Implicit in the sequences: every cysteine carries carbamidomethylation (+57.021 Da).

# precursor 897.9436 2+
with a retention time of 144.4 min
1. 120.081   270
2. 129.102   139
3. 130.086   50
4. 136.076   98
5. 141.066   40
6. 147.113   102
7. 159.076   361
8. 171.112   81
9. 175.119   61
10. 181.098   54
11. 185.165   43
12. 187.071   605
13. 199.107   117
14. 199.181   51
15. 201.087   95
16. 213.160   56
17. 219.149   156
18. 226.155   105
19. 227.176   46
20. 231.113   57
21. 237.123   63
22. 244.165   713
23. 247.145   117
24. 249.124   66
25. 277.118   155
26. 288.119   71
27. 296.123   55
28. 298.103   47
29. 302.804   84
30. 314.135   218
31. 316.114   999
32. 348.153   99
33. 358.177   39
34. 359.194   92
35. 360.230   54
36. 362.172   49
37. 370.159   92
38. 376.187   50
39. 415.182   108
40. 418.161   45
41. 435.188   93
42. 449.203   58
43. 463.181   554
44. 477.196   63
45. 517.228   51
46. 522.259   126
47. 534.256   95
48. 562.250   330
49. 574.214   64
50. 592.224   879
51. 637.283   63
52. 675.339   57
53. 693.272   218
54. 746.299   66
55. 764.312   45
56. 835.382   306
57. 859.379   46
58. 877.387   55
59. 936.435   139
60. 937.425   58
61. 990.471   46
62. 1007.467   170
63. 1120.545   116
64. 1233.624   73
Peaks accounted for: 316.114 (b3+), 592.224 (internal PTDYD), 244.165 (y2+), 187.071 (b2+), 463.181 (b4+), 159.076 (a2+), 562.250 (b5+), 835.382 (y7+), 120.081 (Imm-F), 314.135 (internal PTD), 1007.467 (y9+), 219.149 (internal FV-CO), 277.118 (internal EF), 129.102 (y1-H2O+), 936.435 (y8+), 522.259 (y4+), 247.145 (internal FV), 199.107 (internal TP), 1120.545 (y10+), 415.182 (internal TPTD), 226.155 (y2-H2O+), 147.113 (y1+), 348.153 (internal AEF), 136.076 (Imm-Y), 534.256 (a5+), 201.087 (internal AE), 435.188 (a4+), 359.194 (y3+), 171.112 (internal TP-CO), 1233.624 (y11+), 288.119 (a3+), 249.124 (internal EF-CO), 637.283 (y5+), 477.196 (internal PTDY), 675.339 (b6+), 213.160 (internal VI), 296.123 (internal PTD-H2O), 360.230 (internal FVI), 181.098 (internal TP-H2O), 199.181 (internal II-CO), 376.187 (internal EFV), 130.086 (y1-NH3+), 298.103 (b3-H2O+), 227.176 (internal II), 185.165 (internal VI-CO), 358.177 (internal EFV-H2O)
Possible identities:
1) DAEFVIIATPTDYDPK, probability 99%
Modifications: none
Formula: C82H123N17O28
Precursor mass error: +0.2 ppm
Matched intensity: 87%
Organism: Proteus mirabilis
Observed mass: 1793.873 Da

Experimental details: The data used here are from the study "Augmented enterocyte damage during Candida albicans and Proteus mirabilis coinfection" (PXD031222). The study covers Candida albicans and Proteus mirabilis HI4320. Proteolysis: trypsin. Instrument = Q Exactive HF.